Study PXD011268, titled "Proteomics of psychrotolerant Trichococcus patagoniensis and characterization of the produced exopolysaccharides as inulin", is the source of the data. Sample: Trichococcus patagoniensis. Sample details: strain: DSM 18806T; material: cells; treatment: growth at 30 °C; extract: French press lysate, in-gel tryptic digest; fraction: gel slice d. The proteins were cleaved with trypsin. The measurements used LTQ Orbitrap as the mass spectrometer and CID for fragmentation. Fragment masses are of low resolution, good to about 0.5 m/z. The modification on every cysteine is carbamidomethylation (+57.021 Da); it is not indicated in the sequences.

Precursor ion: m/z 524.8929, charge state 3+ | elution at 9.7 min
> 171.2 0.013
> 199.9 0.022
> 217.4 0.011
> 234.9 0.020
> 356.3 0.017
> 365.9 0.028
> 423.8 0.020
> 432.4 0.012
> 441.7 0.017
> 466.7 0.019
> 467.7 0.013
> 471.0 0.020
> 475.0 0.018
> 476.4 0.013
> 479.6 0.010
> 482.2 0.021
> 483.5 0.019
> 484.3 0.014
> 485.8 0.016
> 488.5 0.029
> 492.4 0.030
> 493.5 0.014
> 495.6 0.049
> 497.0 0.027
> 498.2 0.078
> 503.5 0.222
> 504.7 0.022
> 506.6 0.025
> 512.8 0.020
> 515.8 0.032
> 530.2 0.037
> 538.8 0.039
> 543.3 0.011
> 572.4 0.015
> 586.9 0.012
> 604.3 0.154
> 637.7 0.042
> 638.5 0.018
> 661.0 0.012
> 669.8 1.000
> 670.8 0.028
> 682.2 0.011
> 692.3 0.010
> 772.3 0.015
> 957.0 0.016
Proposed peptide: SM(+15.99)MMQM(+15.99)GQKPSER [0.80] or SM(+15.99)MM(+15.99)QMGQKPSER [0.20]
From protein: UPF0154 protein C8U37_10920 (C8U37_10920, A0A2T5IKA3)
Residues: 46-58
Organism: Trichococcus patagoniensis
Neutral mass: 1571.657 Da
Annotation for the first candidate: y9++ 538.8; y10++ 604.3; y11++ 669.8; b2 234.9; b3 365.9; b4 497.0